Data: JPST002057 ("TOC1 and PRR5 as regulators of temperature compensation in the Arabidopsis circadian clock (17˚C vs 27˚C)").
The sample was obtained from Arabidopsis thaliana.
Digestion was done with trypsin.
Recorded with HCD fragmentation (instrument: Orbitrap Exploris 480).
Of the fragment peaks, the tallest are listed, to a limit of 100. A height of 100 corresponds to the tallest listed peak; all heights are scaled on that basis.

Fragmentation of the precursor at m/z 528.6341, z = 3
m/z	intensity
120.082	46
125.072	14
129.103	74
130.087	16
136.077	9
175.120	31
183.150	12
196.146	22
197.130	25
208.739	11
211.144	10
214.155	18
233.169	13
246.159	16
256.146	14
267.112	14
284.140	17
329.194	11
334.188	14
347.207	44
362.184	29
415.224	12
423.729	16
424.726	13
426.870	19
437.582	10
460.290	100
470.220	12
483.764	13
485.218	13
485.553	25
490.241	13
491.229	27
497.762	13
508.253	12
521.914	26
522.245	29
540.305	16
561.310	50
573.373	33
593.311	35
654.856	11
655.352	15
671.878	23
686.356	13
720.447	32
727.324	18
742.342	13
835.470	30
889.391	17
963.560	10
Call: QIHEIKDFLLTAR (99%)
Modifications: none; Calculated monoisotopic mass: 1582.8831 Da; Precursor error: -1.7 ppm; Matched intensity: 46%; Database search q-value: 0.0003; Observed mass: 1582.880 Da; Order not fixed by the main ion series: Q1-I2, H3-E4
Ions assigned:
120.082 → imm. F
175.120 → y1
214.155 → a2
246.159 → y2
267.112 → int(HE)
329.194 → y3-H2O
347.207 → y3
362.184 → b3-NH3
423.729 → b7-H2O²⁺
460.290 → y4
490.241 → b4-H2O
491.229 → b4-NH3
497.762 → b8-NH3²⁺
508.253 → b4
573.373 → y5
671.878 → y11²⁺
720.447 → y6
835.470 → y7
963.560 → y8